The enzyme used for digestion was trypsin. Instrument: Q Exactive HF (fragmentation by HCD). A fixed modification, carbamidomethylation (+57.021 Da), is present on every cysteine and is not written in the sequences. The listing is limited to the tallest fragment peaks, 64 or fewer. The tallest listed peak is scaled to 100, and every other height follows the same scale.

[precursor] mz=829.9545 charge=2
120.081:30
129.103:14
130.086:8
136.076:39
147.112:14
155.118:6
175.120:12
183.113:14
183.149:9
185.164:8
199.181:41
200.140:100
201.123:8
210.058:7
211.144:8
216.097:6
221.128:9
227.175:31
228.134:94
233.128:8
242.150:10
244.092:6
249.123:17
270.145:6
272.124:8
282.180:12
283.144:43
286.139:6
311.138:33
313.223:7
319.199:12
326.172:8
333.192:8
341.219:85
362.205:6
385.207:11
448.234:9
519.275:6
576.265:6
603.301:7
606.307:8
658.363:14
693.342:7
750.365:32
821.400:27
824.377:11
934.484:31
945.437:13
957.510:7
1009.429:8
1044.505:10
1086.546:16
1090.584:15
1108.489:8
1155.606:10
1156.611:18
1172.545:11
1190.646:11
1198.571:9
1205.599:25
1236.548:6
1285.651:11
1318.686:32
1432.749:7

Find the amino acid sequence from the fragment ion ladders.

Converting the precursor at m/z 829.9545 (2+) to neutral mass gives 1657.894 Da.

Stepping through the y ions from the C-terminus, beginning from water plus a proton (19.018):
y1 147.112: +128.094 = K
y3 319.199: +172.087 = perhaps A + T (order unknown)
y4 448.234: +129.035 = E
y5 519.275: +71.041 = A
y6 606.307: +87.032 = S
y7 693.342: +87.035 = S
y8 750.365: +57.023 = G
y9 821.400: +71.035 = A
y10 934.484: +113.084 = L/I
y ion 1090.584: +156.100 = perhaps R, or G + V (order unknown)
y ion 1205.599: +115.015 = D
y ion 1318.686: +113.087 = L/I
Delta mass, final y ion to intact peptide (MH+): 340.22 = residues left unassigned

b ions read from the N-terminal end; the starting point is a proton (1.007):
b2 228.134: +227.127 = perhaps A + R, or L/I + N, or Q + V (order unknown)
b3 341.219: +113.085 = L/I

Result: [227.127 Da]LLD[156.100 Da]LAGSSAE[172.087 Da]K, incomplete where a mass is shown. Leu and Ile weigh the same, so both are written L.

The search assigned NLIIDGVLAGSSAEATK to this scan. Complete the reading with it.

227.127: NL, 227.127 by calculation
156.100: GV, 156.090 by calculation
172.087: AT, 172.085 by calculation
Peptide mass: 1657.889 Da (calculated).

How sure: 99%
Peak assignments: y(1) 147.112, y(3) 319.199, y(4) 448.234, y(5) 519.275, y(6) 606.307, y(7) 693.342, y(8) 750.365, y(9) 821.400, y(10) 934.484, y(12) 1090.584, y(13) 1205.599, y(13)^2 603.301, y(14) 1318.686, b(2) 228.134, b(3) 341.219, y(1)-H2O 129.103, y(1)-NH3 130.086, a(2) 200.140, a(3) 313.223, int(LI-CO) 199.181, int(AGS) 216.097, int(LI) 227.175, int(LAG) 242.150, int(DGV) 272.124, int(IDG) 286.139, int(IDGV) 385.207